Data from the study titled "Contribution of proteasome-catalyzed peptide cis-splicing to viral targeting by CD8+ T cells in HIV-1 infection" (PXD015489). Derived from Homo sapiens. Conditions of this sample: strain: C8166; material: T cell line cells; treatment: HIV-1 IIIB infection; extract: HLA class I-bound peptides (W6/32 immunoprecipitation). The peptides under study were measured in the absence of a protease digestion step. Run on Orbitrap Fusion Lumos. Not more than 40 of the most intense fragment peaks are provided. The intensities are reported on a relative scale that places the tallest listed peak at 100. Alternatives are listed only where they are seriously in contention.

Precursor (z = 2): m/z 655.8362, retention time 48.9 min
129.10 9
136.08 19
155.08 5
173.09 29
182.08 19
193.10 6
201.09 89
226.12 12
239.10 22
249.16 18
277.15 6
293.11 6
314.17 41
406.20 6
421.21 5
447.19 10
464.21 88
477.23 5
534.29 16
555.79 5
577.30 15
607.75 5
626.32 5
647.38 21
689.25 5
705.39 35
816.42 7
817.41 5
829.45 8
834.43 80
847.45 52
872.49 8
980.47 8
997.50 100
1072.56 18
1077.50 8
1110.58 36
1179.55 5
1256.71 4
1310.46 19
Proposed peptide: AELYEKLPQGY
Match confidence: 0.99
Mods: none | Molecular formula: C61H91N13O19 | Calculated monoisotopic mass: 1309.6554 Da | Bonds covered: 8 of 10 | Precursor neutral mass: 1309.658 Da
Fragment matches: 182.08 y1; 239.10 y2; 464.21 y4; 577.30 y5; 705.39 y6; 834.43 y7; 997.50 y8; 1110.58 y9; 555.79 y9(2+); 201.09 b2; 314.17 b3; 477.23 b4; 847.45 b7; 1072.56 b9; 447.19 y4-NH3; 816.42 y7-H2O; 817.41 y7-NH3; 980.47 y8-NH3; 829.45 b7-H2O; 173.09 a2; 226.12 PQ internal; 249.16 LY-CO internal; 277.15 LY internal; 293.11 YE internal; 406.20 ELY internal; 421.21 YEK internal; 534.29 LYEK internal; 136.08 imm Y